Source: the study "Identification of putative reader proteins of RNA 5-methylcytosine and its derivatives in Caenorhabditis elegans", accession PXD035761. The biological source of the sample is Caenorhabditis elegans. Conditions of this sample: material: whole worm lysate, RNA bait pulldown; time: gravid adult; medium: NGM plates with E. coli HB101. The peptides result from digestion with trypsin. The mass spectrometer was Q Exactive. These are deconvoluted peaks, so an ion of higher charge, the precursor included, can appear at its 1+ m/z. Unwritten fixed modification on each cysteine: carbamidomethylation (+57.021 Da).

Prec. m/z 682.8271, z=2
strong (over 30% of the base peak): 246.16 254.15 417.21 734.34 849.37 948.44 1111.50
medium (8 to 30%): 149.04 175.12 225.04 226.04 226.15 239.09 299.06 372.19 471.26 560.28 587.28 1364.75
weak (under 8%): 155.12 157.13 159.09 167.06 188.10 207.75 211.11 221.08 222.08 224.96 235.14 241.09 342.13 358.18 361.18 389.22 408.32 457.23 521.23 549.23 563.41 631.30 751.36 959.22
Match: [Delta:H(2)C(2)]-LNYVDFPEDAR [0.80]
Neutral mass: 1363.640 Da
Fragment matches:
m/z 175.12: y1
m/z 246.16: y2
m/z 361.18: y3
m/z 587.28: y5
m/z 734.34: y6
m/z 849.37: y7
m/z 948.44: y8
m/z 1111.50: y9
m/z 254.15: b2
m/z 417.21: b3
m/z 631.30: b5
m/z 226.15: a2
m/z 389.22: a3
m/z 342.13: int PED